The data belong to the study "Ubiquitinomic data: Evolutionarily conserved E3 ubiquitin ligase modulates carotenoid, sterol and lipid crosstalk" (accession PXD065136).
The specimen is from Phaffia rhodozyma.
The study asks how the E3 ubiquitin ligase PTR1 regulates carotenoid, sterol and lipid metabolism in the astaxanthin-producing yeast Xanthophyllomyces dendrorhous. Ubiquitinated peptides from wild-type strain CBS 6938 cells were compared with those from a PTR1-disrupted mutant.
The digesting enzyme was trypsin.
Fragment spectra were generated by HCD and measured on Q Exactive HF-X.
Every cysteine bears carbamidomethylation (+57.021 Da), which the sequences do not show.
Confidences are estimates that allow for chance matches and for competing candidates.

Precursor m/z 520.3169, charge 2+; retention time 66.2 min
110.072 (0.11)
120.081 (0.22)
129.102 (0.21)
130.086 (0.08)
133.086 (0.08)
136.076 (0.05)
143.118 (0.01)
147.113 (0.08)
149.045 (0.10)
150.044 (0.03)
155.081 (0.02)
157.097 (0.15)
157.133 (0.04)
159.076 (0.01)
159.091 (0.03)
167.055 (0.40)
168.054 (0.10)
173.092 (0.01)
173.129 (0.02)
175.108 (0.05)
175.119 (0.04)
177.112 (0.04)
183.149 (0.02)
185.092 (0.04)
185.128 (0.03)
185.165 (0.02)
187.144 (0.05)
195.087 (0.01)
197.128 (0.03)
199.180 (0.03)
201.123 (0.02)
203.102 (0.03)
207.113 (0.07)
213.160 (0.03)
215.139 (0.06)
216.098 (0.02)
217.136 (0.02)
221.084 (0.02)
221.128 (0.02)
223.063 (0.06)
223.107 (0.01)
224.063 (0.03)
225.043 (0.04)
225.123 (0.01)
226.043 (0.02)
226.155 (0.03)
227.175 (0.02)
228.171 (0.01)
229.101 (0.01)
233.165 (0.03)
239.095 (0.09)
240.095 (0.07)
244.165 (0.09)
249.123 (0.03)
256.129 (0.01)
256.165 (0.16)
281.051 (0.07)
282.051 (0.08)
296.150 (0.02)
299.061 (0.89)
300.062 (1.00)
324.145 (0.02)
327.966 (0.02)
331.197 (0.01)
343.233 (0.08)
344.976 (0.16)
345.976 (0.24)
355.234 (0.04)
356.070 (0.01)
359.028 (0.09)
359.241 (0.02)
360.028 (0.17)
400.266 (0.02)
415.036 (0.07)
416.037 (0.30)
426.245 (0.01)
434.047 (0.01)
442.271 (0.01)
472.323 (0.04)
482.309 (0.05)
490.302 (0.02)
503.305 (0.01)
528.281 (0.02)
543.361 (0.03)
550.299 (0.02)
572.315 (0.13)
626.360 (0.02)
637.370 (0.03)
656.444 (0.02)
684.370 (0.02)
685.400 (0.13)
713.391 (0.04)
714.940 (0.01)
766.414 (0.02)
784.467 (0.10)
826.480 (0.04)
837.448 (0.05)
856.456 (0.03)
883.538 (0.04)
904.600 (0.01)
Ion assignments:
147.113 y1 +K
244.165 y2 +P
400.266 y3 +R
572.315 y5 +GD
685.400 y6 +L
784.467 y7 +V
883.538 y8 +V
442.271 y8 2+
157.097 b1 +[Carbamyl]-I
256.165 b2 +V
355.234 b3 +V
130.086 y1-NH3
226.155 y2-H2O
129.102 a1
228.171 a2
Peptide: [Carbamyl]-IVVLGDRPK, 85%
Modifications: carbamylation on the N-terminus
Error: +0.6 ppm
Cleavages seen: 7 of 8